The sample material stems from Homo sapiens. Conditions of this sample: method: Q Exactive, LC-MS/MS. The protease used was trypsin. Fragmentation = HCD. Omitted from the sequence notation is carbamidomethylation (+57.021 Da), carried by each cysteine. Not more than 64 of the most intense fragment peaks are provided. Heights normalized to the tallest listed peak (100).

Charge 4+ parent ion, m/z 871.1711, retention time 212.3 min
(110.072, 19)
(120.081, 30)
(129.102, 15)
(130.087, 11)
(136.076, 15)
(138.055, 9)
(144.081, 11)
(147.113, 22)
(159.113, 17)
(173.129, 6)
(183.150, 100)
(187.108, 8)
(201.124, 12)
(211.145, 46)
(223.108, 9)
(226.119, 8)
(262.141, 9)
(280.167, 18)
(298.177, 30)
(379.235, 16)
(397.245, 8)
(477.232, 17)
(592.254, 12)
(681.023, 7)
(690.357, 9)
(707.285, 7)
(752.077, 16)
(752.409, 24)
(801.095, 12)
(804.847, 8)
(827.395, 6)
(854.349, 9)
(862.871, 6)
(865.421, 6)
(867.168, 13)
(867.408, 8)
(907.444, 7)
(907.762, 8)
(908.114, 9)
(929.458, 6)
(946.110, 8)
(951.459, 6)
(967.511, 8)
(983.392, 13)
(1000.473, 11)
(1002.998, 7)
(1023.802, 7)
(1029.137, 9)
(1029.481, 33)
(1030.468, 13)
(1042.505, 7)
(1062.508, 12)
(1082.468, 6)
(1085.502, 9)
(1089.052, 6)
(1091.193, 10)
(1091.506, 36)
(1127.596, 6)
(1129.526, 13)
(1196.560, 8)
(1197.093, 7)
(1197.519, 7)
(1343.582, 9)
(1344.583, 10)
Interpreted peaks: y_1 at 147.11; y_2 at 262.14; y_4 at 477.23; y_5 at 592.25; y_6 at 707.29; y_7 at 854.35; y_8 at 983.39; y_9 at 1082.47; y_11 at 1343.58; y_14++ at 804.85; y_24+++ at 907.44; y_27+++ at 1029.14; y_29+++ at 1091.19; b_2 at 211.15; b_3 at 298.18; b_4 at 397.25; b_10 at 1062.51; y_1-H2O at 129.10; y_1-NH3 at 130.09; b_3-H2O at 280.17; b_4-H2O at 379.24; a_2 at 183.15; SV-CO internal at 159.11; LS-CO internal at 173.13; SV internal at 187.11; LS internal at 201.12; Imm-H at 110.07; Imm-F at 120.08; Imm-Y at 136.08; y_11 isotope at 1344.58
Rank 1: PLSVSYDQATSLRILNN(deam)GHAFNVEFDDSQDK (moderate, 80%) / PLSVSYDQATSLRILN(deam)NGHAFNVEFDDSQDK (very low, 10%)